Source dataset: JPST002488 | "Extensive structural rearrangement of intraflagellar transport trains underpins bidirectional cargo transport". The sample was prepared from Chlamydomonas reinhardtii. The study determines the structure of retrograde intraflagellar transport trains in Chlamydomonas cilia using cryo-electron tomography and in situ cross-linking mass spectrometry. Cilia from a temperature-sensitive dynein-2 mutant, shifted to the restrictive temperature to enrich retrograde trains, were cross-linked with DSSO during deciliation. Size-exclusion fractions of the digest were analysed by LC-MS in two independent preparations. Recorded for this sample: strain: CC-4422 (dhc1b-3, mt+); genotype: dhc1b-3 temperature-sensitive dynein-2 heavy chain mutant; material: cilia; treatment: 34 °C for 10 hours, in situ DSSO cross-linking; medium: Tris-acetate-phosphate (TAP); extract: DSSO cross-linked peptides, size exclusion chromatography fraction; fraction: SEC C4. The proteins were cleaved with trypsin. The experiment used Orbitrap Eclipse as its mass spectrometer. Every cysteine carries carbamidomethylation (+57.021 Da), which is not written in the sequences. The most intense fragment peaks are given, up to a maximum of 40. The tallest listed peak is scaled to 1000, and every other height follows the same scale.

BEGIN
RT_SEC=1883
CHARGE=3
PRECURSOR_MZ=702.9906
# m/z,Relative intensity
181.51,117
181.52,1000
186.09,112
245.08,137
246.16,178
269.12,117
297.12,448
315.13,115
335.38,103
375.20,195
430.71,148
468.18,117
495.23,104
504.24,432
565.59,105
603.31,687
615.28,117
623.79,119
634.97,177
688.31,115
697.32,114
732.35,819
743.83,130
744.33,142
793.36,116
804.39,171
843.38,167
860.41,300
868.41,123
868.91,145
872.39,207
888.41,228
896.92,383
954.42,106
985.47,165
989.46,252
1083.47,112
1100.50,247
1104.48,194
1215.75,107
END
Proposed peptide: EGQGGGFKELDEQEVEEAR (prob. 0.99)
Modifications: none
Calculated monoisotopic mass: 2105.9502 Da
Mass error: -0.1 ppm
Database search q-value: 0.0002
Order taken from the database: E1-Q3, G5-L10, A18-R19
Interpreted peaks: y6 at 732.35, y5 at 603.31, b3-H2O at 297.12, y4 at 504.24, y16++ at 896.92, y7 at 860.41, y8 at 989.46, b11-H2O at 1100.50, y16-NH3++ at 888.41, b9-H2O at 872.39, y3 at 375.20, y9 at 1104.48, y2 at 246.16, y7-NH3 at 843.38, b10-H2O at 985.47, y7++ at 430.71, y15++ isotope at 868.91, b8-NH3 at 744.33, int DE at 245.08, b14-H2O++ at 743.83, y15++ at 868.41, b6-H2O at 468.18, b12-H2O++ at 615.28, b15-H2O++ at 793.36, b13++ at 688.31, b3 at 315.13, int GQ at 186.09, y8++ at 495.23